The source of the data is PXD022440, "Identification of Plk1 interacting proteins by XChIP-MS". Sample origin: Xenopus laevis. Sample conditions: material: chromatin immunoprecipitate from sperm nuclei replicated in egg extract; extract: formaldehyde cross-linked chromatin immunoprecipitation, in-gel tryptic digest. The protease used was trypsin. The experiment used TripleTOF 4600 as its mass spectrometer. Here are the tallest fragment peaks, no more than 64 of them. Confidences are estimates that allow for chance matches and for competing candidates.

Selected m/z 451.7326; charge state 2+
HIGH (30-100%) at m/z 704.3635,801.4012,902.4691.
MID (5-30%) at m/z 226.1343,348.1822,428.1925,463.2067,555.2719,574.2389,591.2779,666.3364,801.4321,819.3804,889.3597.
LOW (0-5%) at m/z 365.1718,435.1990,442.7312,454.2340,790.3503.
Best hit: TPLQDSNK (prob. 99%)
Mods: none
Calculated mass: 901.4505 Da
Precursor mass error: +0.2 ppm
Cleavages seen: 5 of 7
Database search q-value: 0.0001
Neutral mass: 901.451 Da
Marked peaks: y3 at 348.18; precursor-H2O 2+ at 442.73; y4 at 463.21; b5 at 555.27; y5-NH3 at 574.24; y5 at 591.28; y6 at 704.36; y7 at 801.40